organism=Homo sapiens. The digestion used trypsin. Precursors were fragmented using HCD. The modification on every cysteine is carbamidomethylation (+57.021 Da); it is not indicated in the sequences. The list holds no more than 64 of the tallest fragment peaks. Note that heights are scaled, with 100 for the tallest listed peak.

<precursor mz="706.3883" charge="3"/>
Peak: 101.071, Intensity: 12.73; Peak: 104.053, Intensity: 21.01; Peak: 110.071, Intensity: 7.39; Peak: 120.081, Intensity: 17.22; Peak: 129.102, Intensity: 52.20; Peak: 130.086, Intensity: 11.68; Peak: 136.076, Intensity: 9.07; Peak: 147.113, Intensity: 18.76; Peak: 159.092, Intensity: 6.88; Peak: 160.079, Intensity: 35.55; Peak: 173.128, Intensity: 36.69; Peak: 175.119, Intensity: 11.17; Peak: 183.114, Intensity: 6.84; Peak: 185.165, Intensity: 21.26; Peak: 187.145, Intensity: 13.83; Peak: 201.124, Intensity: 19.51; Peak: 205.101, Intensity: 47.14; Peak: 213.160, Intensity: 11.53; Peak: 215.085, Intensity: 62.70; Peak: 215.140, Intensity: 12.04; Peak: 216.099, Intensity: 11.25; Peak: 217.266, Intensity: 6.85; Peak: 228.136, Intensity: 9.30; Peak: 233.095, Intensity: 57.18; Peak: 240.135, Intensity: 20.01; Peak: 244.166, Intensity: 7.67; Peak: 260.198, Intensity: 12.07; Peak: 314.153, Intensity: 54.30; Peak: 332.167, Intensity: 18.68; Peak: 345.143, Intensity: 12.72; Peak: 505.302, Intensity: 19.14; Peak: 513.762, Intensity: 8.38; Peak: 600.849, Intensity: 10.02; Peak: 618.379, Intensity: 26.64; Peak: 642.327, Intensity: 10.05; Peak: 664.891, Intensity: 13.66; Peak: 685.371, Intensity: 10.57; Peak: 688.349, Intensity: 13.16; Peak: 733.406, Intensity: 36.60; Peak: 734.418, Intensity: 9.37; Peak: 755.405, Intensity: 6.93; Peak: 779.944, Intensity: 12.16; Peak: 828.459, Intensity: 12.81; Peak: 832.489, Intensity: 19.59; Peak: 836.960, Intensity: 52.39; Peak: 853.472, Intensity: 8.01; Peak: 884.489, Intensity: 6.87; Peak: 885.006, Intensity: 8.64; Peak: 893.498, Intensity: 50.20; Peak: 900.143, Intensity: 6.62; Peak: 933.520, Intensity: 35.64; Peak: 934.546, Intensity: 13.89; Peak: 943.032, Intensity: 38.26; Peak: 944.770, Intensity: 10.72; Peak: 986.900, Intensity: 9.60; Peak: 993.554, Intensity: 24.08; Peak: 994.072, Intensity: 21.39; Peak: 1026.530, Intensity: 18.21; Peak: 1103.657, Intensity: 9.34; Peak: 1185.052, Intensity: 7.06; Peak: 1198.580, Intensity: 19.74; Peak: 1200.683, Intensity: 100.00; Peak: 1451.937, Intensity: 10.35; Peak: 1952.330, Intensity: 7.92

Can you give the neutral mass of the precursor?
2116.143 Da, from (m/z − 1.00728) × 3.

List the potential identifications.
MTVINTEKPAVTVDIGSTIK
Estimated confidence: almost certain

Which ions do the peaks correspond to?
104.053 → immonium M
129.102 → y1-H2O
130.086 → y1-NH3
147.113 → y1
173.128 → int(TV-CO)
183.114 → int(TV-H2O)
185.165 → int(VI-CO)
187.145 → int(TI-CO)
201.124 → int(TV)
205.101 → a2
213.160 → int(VI)
215.085 → b2-H2O
215.140 → int(TI)
216.099 → int(NT)
228.136 → int(IN)
233.095 → b2
260.198 → y2
314.153 → b3-H2O
332.167 → b3
345.143 → int(NTE)
505.302 → y5
600.849 → y12++
618.379 → y6
642.327 → b6-H2O
664.891 → y13++
733.406 → y7
779.944 → y15++
828.459 → y16-NH3++
832.489 → y8
836.960 → y16++
884.489 → y17-H2O++
893.498 → y17++
933.520 → y9
943.032 → y18++
993.554 → y19++
1200.683 → y12

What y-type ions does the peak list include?
y1, y2, y5, y6, y7, y8, y9, y12, y13, y15, y16, y17, y18 and y19.

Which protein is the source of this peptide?
ADAMTS-like protein 1 (ADAMTSL1, Q8N6G6), residues 1278 to 1297.

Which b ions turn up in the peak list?
b2 and b3.